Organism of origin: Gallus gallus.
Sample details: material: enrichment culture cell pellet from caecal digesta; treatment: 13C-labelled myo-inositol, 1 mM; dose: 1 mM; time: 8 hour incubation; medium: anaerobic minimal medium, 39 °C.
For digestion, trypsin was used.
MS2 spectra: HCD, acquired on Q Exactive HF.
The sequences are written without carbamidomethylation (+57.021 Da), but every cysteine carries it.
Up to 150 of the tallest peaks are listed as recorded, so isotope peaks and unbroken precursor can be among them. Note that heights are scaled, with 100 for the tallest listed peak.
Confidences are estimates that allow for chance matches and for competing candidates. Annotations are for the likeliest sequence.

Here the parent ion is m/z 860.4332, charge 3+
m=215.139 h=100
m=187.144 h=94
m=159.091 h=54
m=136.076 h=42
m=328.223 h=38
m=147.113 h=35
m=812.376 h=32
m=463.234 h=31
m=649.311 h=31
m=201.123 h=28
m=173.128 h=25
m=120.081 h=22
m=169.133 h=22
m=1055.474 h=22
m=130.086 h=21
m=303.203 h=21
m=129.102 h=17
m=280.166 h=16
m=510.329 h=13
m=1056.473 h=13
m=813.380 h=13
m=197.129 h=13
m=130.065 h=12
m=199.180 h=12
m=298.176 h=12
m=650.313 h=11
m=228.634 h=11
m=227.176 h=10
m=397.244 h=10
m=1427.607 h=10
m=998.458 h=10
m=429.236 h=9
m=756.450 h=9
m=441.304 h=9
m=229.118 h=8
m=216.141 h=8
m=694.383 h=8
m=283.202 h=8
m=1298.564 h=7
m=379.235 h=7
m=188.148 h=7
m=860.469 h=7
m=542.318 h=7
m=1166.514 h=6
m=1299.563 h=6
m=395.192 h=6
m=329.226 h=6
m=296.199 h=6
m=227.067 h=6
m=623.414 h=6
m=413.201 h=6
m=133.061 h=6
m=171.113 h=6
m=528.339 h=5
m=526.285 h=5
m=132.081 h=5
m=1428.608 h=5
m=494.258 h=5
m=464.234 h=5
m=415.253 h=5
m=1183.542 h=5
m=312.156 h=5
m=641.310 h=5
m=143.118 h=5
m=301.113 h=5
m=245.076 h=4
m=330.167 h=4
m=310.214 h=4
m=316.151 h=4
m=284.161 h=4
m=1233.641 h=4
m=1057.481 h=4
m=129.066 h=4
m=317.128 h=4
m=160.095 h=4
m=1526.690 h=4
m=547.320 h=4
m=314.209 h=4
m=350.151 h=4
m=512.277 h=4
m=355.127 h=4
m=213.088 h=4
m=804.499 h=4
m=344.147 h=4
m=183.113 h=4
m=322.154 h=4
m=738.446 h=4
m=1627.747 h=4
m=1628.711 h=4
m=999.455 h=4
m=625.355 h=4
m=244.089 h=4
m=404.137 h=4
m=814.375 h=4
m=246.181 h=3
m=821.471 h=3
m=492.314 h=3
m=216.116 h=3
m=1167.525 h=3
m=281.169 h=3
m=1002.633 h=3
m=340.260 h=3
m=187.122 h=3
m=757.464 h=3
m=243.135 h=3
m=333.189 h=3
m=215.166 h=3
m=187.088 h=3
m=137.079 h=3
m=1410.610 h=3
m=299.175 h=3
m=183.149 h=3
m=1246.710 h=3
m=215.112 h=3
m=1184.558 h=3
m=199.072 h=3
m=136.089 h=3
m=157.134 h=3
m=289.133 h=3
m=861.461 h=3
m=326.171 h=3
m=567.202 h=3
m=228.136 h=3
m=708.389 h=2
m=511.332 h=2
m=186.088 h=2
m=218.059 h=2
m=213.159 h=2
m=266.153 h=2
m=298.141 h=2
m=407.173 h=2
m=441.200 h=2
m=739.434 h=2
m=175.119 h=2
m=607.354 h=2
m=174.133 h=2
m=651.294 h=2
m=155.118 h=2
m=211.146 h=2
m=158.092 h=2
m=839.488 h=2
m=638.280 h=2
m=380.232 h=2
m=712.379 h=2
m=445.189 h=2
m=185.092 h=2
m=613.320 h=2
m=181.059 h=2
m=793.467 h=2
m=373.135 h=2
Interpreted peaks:
147.113,y1
246.181,y2
303.203,y3
463.234,y4
649.311,y5
812.376,y6
998.458,y7
1055.474,y8
1183.542,y9
1298.564,y10
1427.607,y11
215.139,b2
328.223,b3
441.304,b4
528.339,b5
756.450,b7
129.102,y1-H2O
130.086,y1-NH3
1166.514,y9-NH3
197.129,b2-H2O
310.214,b3-H2O
510.329,b5-H2O
623.414,b6-H2O
738.446,b7-H2O
187.144,a2
158.092,QG-CO internal
173.128,LS-CO internal
183.113,LS-H2O internal
185.092,DP-CO internal
186.088,QG internal
199.180,LI-CO internal
201.123,LS internal
213.088,DP internal
218.059,CG internal
227.067,ED-H2O internal
227.176,LI internal
229.118,LD internal
245.076,ED internal
280.166,PVT-H2O internal
296.199,ILS-H2O internal
298.141,SLD-H2O internal
298.176,PVT internal
301.113,DQG internal
312.156,DPV internal
314.209,ILS internal
316.151,SLD internal
317.128,CGV internal
322.154,WY-CO internal
326.171,LDP internal
330.167,TVE internal
340.260,LIL internal
344.147,VED internal
350.151,WY internal
355.127,EDQ-H2O internal
373.135,EDQ internal
397.244,PVTV internal
404.137,WCG internal
407.173,GWY internal
413.201,SLDP internal
429.236,LSLD internal
526.285,PVTVE internal
567.202,YWCG internal
641.310,PVTVED internal
136.076,Imm-Y
159.091,Imm-W
137.079,Imm-Y isotope
160.095,Imm-W isotope
174.133,LS-CO internal isotope
188.148,a2 isotope
216.141,b2 isotope
281.169,PVT-H2O internal isotope
329.226,b3 isotope
464.234,y4 isotope
511.332,b5-H2O isotope
650.313,y5 isotope
813.380,y6 isotope
999.455,y7 isotope
1056.473,y8 isotope
1057.481,y8 2nd isotope
1167.525,y9-NH3 isotope
1299.563,y10 isotope
1428.608,y11 isotope
Candidate sequences:
  TLILSLDPVTVEDQGWYWCGVK - 99%
Matched intensity: 77%
Backbone bonds with an ion: 16 of 21
Protein match: Polymeric immunoglobulin receptor (PIGR, A0A8V1ACV0)
Protein positions: 435-456
Species: Gallus gallus
Order not shown by the fragments: T1-L2, L6-D7, P8-V11